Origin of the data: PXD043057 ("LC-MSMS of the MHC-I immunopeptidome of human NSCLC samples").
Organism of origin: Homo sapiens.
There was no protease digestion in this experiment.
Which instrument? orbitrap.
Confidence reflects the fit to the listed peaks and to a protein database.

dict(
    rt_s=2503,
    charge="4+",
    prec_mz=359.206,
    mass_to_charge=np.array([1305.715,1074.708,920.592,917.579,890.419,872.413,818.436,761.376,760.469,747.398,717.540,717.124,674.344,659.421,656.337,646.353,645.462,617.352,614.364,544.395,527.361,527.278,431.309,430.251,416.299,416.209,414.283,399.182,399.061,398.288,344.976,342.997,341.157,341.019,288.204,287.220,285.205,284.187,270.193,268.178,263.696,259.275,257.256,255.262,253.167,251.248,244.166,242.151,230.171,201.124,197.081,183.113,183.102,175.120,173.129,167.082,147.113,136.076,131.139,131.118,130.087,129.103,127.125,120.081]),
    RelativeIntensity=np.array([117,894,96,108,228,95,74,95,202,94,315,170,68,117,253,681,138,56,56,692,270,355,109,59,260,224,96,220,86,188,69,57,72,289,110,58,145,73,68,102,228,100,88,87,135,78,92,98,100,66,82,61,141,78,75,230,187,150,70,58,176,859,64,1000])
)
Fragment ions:
120.081: Imm-F
129.103: y1-H2O
130.087: y1-NH3
147.113: y1
398.288: int. IRK
399.182: b3
414.283: y3-NH3
431.309: y3
527.278: b4
544.395: y4
646.353: a5
656.337: b5-H2O
659.421: y5
674.344: b5
760.469: y6
872.413: b7-H2O
890.419: b7
Putative IDs:
  (-17.03)-QMRKFTDIRKK, 99%
Mods: cyclisation to pyroglutamate on the N-terminus | Elemental formula: C63H108N20O16S | Share of listed intensity explained: 47% | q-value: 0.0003 | Stretches of unproven order: Q1-R3, R9-K10